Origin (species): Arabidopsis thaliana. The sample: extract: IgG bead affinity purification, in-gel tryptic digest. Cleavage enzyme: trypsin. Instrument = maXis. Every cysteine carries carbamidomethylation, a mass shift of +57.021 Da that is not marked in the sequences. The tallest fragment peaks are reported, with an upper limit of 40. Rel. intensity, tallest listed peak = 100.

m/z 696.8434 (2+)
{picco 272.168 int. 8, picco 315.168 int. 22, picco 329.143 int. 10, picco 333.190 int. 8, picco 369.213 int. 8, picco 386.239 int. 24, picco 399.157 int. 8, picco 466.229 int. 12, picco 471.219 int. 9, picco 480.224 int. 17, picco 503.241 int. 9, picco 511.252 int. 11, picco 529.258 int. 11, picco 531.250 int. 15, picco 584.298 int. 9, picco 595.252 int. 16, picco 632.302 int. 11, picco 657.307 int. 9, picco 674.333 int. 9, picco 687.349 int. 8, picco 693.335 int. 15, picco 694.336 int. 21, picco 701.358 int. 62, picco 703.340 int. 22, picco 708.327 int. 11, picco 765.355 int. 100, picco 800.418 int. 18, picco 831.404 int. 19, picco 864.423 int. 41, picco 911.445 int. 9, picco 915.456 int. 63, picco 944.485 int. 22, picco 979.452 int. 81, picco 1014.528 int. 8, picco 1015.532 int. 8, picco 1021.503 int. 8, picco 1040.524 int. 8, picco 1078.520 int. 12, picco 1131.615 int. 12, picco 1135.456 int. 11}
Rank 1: LSNVDVGIDM[+15.9949]GTR
Confidence: confident
Not ruled out: nothing close
PTMs: oxidation on M10 | Elemental formula: C56H97N17O22S | Monoisotopic mass: 1391.6715 Da | Precursor error: +0.6 ppm | Explained intensity: 63% | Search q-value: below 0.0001 | Source protein: ABC transporter F family member 4 (ABCF4, Q9M1H3) | Residues: 513-525 | Order taken from the database: L1-N3, G11-R13
Fragment ions: 333.190 [y3]; 480.224 [y4]; 595.252 [y5]; 708.327 [y6]; 765.355 [y7]; 864.423 [y8]; 979.452 [y9]; 1078.520 [y10]; 315.168 [b3]; 529.258 [b5]; 701.358 [y7-64]; 915.456 [y9-64]; 1014.528 [y10-64]; 531.250 [y10-17^2]; 511.252 [b5-18]; 329.143 [int NVD]; 1015.532 [y10-64+i]